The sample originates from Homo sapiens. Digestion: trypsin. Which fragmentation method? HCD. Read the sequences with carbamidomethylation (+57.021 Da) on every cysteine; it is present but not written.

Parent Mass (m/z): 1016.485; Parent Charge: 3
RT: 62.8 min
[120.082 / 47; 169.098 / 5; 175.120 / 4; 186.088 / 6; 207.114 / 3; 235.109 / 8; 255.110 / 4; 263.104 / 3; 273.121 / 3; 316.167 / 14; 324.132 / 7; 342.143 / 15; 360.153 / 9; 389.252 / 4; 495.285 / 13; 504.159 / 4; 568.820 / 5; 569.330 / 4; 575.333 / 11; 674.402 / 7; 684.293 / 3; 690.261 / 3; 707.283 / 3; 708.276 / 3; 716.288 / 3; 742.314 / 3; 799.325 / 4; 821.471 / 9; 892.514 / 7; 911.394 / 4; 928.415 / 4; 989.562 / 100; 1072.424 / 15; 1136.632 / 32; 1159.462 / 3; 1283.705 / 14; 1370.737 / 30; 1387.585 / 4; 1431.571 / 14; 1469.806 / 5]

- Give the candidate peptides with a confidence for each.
  * ANSSPGNNSVDDSADFVSFFPAFVWTLR (very high, 99%)

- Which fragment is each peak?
  120.082 (imm(F)); 169.098 (int PA); 175.120 (y1); 186.088 (b2); 207.114 (int SF-CO); 235.109 (int SF); 255.110 (b3-H2O); 263.104 (int DF); 273.121 (b3); 316.167 (int FPA); 342.143 (b4-H2O); 360.153 (b4); 389.252 (y3); 495.285 (y8 2+); 568.820 (y9 2+); 575.333 (y4); 674.402 (y5); 742.314 (b8); 821.471 (y6); 892.514 (y7); 911.394 (b10-NH3); 928.415 (b10); 989.562 (y8); 1136.632 (y9); 1283.705 (y10); 1370.737 (y11); 1431.571 (b15); 1469.806 (y12)

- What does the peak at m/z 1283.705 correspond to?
  What appears at m/z 1283.705 is y10, namely the last 10 residues (FFPAFVWTLR), charge 1+.